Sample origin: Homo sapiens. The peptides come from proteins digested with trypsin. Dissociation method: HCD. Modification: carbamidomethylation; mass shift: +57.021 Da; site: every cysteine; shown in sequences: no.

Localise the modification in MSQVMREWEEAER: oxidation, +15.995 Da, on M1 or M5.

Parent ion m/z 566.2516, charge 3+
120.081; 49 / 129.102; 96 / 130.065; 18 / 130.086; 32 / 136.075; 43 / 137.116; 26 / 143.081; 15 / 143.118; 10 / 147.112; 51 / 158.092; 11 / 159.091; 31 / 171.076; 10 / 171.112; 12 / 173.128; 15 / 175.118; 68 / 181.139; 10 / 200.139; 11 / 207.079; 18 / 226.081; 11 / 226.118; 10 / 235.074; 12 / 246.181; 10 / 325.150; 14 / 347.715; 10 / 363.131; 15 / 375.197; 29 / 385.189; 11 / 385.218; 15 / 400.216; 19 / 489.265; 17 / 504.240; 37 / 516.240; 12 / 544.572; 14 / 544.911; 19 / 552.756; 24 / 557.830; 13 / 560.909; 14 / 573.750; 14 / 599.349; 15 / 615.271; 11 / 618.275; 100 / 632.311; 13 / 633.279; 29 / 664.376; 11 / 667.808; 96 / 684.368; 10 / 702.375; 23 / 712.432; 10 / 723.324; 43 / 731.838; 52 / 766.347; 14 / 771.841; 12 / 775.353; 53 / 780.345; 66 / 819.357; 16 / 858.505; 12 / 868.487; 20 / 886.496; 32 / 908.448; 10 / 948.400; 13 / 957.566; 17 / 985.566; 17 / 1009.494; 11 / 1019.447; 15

Ion(s) y9++ at 618.275, y10++ at 667.808 and y12++ at 775.353: match for M1, no match for M5. Modification site M1, peptide M[+15.9949]SQVMREWEEAER.

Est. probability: 99%
Ion assignments: 158.092 (y1-NH3) | 159.091 (immonium W) | 171.076 (b2-CH4SO) | 175.118 (y1) | 207.079 (a2) | 235.074 (b2) | 363.131 (b3) | 375.197 (y3) | 504.240 (y4) | 552.756 (y8++) | 615.271 (y5-H2O) | 618.275 (y9++) | 633.279 (y5) | 667.808 (y10++) | 723.324 (y11-NH3++) | 731.838 (y11++) | 766.347 (y12-H2O++) | 775.353 (y12++) | 819.357 (y6) | 948.400 (y7)